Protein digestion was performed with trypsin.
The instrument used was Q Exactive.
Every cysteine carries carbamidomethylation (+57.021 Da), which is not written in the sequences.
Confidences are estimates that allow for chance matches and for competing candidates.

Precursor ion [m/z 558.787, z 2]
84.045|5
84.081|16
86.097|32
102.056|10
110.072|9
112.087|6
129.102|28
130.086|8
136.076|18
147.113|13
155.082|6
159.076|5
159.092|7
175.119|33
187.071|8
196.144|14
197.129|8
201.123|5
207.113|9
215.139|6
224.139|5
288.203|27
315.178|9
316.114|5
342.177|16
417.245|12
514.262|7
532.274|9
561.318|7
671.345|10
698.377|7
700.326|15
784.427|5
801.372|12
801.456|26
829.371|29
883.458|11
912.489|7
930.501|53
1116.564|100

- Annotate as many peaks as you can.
  175.119 -> y1, 288.203 -> y2, 417.245 -> y3, 532.274 -> y4, 801.456 -> y6, 930.501 -> y7, 187.071 -> b2, 316.114 -> b3, 700.326 -> b6, 829.371 -> b7, 514.262 -> y4-H2O, 671.345 -> y5-NH3, 784.427 -> y6-NH3, 912.489 -> y7-H2O, 159.076 -> a2, 801.372 -> a7, 1116.564 -> precursor, 84.045 -> immonium E-H2O, 86.097 -> immonium L/I, 102.056 -> immonium E, 112.087 -> immonium R-NH3

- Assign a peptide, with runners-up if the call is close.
  ADEIRDELR
Certainty: 99%

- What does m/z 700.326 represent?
  m/z 700.326 = b6; the first 6 residues (ADEIRD), charge 1+.